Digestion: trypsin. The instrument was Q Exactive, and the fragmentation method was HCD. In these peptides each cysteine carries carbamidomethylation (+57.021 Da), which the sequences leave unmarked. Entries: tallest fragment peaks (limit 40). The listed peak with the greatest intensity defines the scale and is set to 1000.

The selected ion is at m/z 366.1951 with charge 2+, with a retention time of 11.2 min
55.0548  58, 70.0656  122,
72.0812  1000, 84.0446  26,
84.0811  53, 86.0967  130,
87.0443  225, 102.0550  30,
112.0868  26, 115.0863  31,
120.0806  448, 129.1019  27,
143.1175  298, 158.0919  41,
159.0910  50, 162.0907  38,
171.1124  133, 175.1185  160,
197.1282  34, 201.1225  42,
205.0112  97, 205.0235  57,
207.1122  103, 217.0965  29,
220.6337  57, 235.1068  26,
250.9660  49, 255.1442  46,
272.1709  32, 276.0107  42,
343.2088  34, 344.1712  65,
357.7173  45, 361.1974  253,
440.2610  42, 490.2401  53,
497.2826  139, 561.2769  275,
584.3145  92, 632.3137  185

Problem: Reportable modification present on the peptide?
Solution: None to report.

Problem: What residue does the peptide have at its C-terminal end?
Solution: Arginine, i.e. R.

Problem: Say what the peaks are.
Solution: 175.1185: y1 +R, 272.1709: y2 +P, 343.2088: y3 +A, 440.2610: y4 +P, 220.6337: y4^2, 497.2826: y5 +G, 584.3145: y6 +S, 235.1068: b2 +FS, 158.0919: y1-NH3, 255.1442: y2-NH3, 217.0965: b2-H2O, 207.1122: a2, 70.0656: immonium P, 112.0868: immonium R-NH3, 120.0806: immonium F

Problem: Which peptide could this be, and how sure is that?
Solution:
  FSGPAPR [0.99]

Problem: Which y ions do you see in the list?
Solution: y1, y2, y3, y4, y5 and y6.

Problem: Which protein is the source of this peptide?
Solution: Immunoglobulin heavy constant mu (Ighm, P01872), residues 123 to 129 (not unique: other genes encoding it, 1).

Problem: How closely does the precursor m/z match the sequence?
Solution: Theoretical m/z 366.1954; mass error -0.8 ppm.